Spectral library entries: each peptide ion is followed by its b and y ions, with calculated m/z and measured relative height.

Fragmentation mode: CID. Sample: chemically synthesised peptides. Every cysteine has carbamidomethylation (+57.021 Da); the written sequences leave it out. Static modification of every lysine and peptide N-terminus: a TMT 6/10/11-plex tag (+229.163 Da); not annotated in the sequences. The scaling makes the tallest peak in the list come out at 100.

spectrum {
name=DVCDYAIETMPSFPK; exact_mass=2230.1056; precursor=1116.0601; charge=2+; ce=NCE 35
Mass	Abund	annotation
345.197	4.0	b1
376.276	9.0	y1
444.266	5.0	b2
473.328	52.0	y2
604.296	4.0	b3
620.397	12.0	y3
707.429	4.0	y4
719.323	52.0	b4
804.482	100.0	y5
882.386	15.0	b5
935.522	21.0	y6
953.424	36.0	b6
1036.570	23.0	y7
1066.508	42.0	b7
1165.612	27.0	y8
1195.550	33.0	b8
1278.697	36.0	y9
1296.598	24.0	b9
1349.734	9.0	y10
1427.638	28.0	b10
1512.797	25.0	y11
1524.691	2.0	b11
1611.723	4.0	b12
1627.824	2.0	y12
1758.792	9.0	b13
1787.855	3.0	y13
1886.923	1.0	y14
}

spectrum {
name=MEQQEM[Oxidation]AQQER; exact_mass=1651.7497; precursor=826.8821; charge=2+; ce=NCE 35
Mass	Abund	annotation
304.162	2.9	y2
361.211	37.7	b1
432.220	18.8	y3
490.253	87.0	b2
560.279	21.7	y4
582.259	1.4	y9++
618.312	40.6	b3
631.316	36.2	y5
746.370	43.5	b4
778.351	56.5	y6
875.413	100.0	b5
907.394	29.0	y7
1022.448	33.3	b6
1035.452	18.8	y8
1093.486	26.1	b7
1163.511	43.5	y9
1221.544	30.4	b8
1292.554	29.0	y10
1349.603	15.9	b9
1478.645	58.0	b10
}

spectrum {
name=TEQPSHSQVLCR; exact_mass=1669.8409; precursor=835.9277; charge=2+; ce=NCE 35
Mass	Abund	annotation
331.218	12.0	b1
335.150	2.0	y2
448.234	5.0	y3
455.235	2.0	b6++
460.260	35.0	b2
498.751	4.0	b7++
542.272	4.0	y9++
547.302	6.0	y4
562.780	13.0	b8++
588.319	56.0	b3
606.301	2.0	y10++
612.315	17.0	b9++
668.857	8.0	b10++
670.822	3.0	y11++
675.361	8.0	y5
685.372	4.0	b4
748.872	4.0	b11++
762.393	21.0	y6
772.404	25.0	b5
899.452	12.0	y7
909.463	13.0	b6
986.484	6.0	y8
996.495	3.0	b7
1083.536	100.0	y9
1124.553	8.0	b8
1211.595	19.0	y10
1223.622	6.0	b9
1336.706	8.0	b10
1340.638	11.0	y11
1496.736	5.0	b11
}

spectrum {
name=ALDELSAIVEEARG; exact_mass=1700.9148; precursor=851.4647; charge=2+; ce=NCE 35
Mass	Abund	annotation
301.207	21.0	b1
303.178	22.0	y3
387.211	2.0	y7++
414.291	20.0	b2
432.220	20.0	y4
466.246	2.0	y9++
522.788	2.0	y10++
529.318	100.0	b3
561.263	7.0	y5
587.309	1.0	y11++
644.823	2.0	y12++
658.361	40.0	b4
660.331	16.0	y6
701.365	2.0	y13++
771.445	28.0	b5
773.415	16.0	y7
813.949	47.0	b13++
844.452	6.0	y8
858.477	9.0	b6
929.514	33.0	b7
931.484	34.0	y9
1042.598	38.0	b8
1044.568	34.0	y10
1141.667	20.0	b9
1173.611	86.0	y11
1270.709	19.0	b10
1288.638	24.0	y12
1399.752	18.0	b11
1401.722	24.0	y13
1470.789	2.0	b12
}

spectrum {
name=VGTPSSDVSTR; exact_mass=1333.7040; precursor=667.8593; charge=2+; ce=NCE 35
Mass	Abund	annotation
276.167	1.0	y2
329.239	12.0	b1
363.199	2.0	y3
386.260	8.0	b2
462.267	100.0	y4
487.308	25.0	b3
577.294	2.0	y5
758.425	3.0	b6
848.411	26.0	y8
873.452	90.0	b7
949.458	3.0	y9
972.520	7.0	b8
1006.480	28.0	y10
1059.552	3.0	b9
1160.600	4.0	b10
}

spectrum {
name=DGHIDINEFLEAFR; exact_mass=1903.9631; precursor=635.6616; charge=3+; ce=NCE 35
Mass	Abund	annotation
270.142	8.0	b3++
322.187	3.0	y2
326.684	8.0	b4++
345.197	4.0	b1
384.198	100.0	b5++
391.713	3.0	y6++
393.224	17.0	y3
402.219	4.0	b2
440.740	26.0	b6++
497.761	26.0	b7++
522.267	23.0	y4
539.278	35.0	b3
562.283	44.0	b8++
569.798	1.0	y9++
627.312	2.0	y10++
652.362	8.0	b4
683.854	6.0	y11++
692.359	12.0	b10++
756.880	13.0	b11++
767.389	12.0	b5
780.894	3.0	y13++
782.420	39.0	y6
792.399	10.0	b12++
865.933	2.0	b13++
880.473	10.0	b6
911.462	18.0	y7
994.516	1.0	b7
1025.505	24.0	y8
1123.558	1.0	b8
1138.589	6.0	y9
1253.616	7.0	y10
}

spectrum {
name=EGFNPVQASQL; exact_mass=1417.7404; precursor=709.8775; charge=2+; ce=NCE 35
Mass	Abund	annotation
260.160	13.5	y2
347.193	26.9	y3
359.213	5.8	b1
416.234	3.8	b2
418.230	25.0	y4
546.288	44.2	y5
563.303	23.1	b3
645.357	44.2	y6
677.346	96.2	b4
742.409	44.2	y7
856.452	11.5	y8
873.467	100.0	b6
1001.525	94.2	b7
1003.521	15.4	y9
1060.542	5.8	y10
1072.562	80.8	b8
1159.594	42.3	b9
}

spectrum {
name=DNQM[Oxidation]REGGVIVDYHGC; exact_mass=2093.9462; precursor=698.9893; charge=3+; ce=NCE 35
Mass	Abund	annotation
236.070	1.3	y2
345.197	2.5	b1
373.129	3.8	y3
536.192	22.8	y4
616.798	3.8	b9++
651.219	2.5	y5
673.340	6.3	b10++
722.874	5.1	b11++
750.288	2.5	y6
780.388	100.0	b12++
861.920	43.0	b13++
863.372	7.6	y7
875.885	3.8	y15++
930.449	7.6	b14++
}

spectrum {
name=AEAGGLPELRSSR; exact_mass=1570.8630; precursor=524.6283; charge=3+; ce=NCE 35
Mass	Abund	annotation
175.119	6.0	y1
253.146	3.0	y4++
262.151	2.0	y2
301.207	8.0	b1
309.688	100.0	y5++
349.183	9.0	y3
374.209	2.0	y6++
422.735	14.0	y7++
430.250	14.0	b2
479.277	4.0	y8++
501.287	5.0	b3
505.284	5.0	y4
507.788	7.0	y9++
536.299	4.0	y10++
558.308	5.0	b4
571.817	24.0	y11++
612.351	5.0	b10++
615.330	47.0	b5
618.368	4.0	y5
636.339	12.0	y12++
655.867	2.0	b11++
699.383	18.0	b12++
728.414	34.0	b6
747.411	1.0	y6
825.467	2.0	b7
844.464	4.0	y7
954.509	21.0	b8
}

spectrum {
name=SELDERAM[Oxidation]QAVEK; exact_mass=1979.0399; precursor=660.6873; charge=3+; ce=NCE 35
Mass	Abund	annotation
376.276	5.0	y1
505.318	5.0	y2
589.332	10.0	y8++
604.387	5.0	y3
653.853	50.0	y9++
674.356	100.0	b4
675.424	30.0	y4
767.908	5.0	y11++
803.482	10.0	y5
}

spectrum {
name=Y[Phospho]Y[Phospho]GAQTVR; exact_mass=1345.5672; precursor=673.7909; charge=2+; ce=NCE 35
Mass	Abund	annotation
274.187	41.0	y2
316.180	1.0	y6++
375.235	69.0	y3
473.200	15.0	b1
503.294	44.0	y4
574.331	31.0	y5
631.352	12.0	y6
716.230	11.0	b2
773.251	45.0	b3
844.288	69.0	b4
874.382	21.0	y7
972.347	100.0	b5
1073.394	11.0	b6
1172.463	26.0	b7
}

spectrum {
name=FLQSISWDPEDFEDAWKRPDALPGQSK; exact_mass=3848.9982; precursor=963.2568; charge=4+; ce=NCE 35
Mass	Abund	annotation
376.276	2.0	y1
377.239	2.0	b1
463.308	1.0	y2
490.323	2.0	b2
591.366	1.0	y3
614.365	1.0	y12+++
618.381	3.0	b3
638.044	18.0	y13+++
648.388	1.0	y4
649.375	1.0	y10++
676.386	3.0	y14+++
705.413	3.0	b4
745.441	10.0	y5
768.423	16.0	y16+++
806.765	5.0	y17+++
818.497	4.0	b5
828.004	1.0	y11++
849.780	2.0	y18+++
858.525	9.0	y6
882.131	100.0	y19+++
903.795	4.0	b18+++
905.529	4.0	b6
921.044	7.0	y12++
929.562	14.0	y7
936.146	8.0	b19+++
974.489	16.0	b20+++
982.499	2.0	y21+++
998.168	3.0	b21+++
1011.510	5.0	y22+++
1014.076	3.0	y14++
1035.862	8.0	b22+++
1049.205	2.0	y23+++
1078.597	4.0	y15++
1087.220	1.0	b24+++
1091.609	1.0	b7
1120.901	3.0	y25+++
1129.906	1.0	b25+++
1141.641	2.0	y9
1152.131	2.0	y16++
1158.917	4.0	b26+++
1206.636	31.0	b8
1209.645	2.0	y17++
1274.166	2.0	y18++
1322.692	11.0	y19++
1380.206	2.0	y20++
1432.731	1.0	b10
1516.761	1.0	y22++
1547.758	3.0	b11
1553.290	2.0	b22++
1938.896	2.0	b14
}